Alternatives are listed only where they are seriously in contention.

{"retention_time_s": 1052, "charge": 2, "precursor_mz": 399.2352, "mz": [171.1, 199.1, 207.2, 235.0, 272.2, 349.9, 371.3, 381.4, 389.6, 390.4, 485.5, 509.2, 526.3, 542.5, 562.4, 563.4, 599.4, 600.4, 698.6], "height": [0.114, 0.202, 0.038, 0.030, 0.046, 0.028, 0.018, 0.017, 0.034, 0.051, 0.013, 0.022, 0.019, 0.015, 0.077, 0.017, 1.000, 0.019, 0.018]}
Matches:
* VVGGNVPR | 99%
Modifications: none
Theoretical neutral mass: 796.4555 Da
Share of listed intensity explained: 85%
Bond coverage: 4 of 7
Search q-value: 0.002
Observed mass: 796.456 Da
Order not shown by the fragments: G3-N5, P7-R8
Peak assignments:
272.2: y2
371.3: y3
599.4: y6
349.9: y7++
199.1: b2
526.3: b6
509.2: b6-NH3
171.1: a2
390.4: parent-H2O++
600.4: y6 13C

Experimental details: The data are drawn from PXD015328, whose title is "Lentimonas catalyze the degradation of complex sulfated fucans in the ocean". Cells harvested mid-exponential, washed, sonicated for soluble proteins; 15 µg separated by SDS-PAGE, lanes cut into ten slices, trypsin in-gel digestion; nanoACQUITY UPLC C18 reversed-phase coupled to LTQ-Orbitrap MS/MS. Sample details: organism: Lentimonas sp; material: cells; extract: soluble proteins, in-gel tryptic digest. enzyme=trypsin. Acquisition: CID on LTQ Orbitrap. The fragment scans are low resolution (about ±0.5 m/z).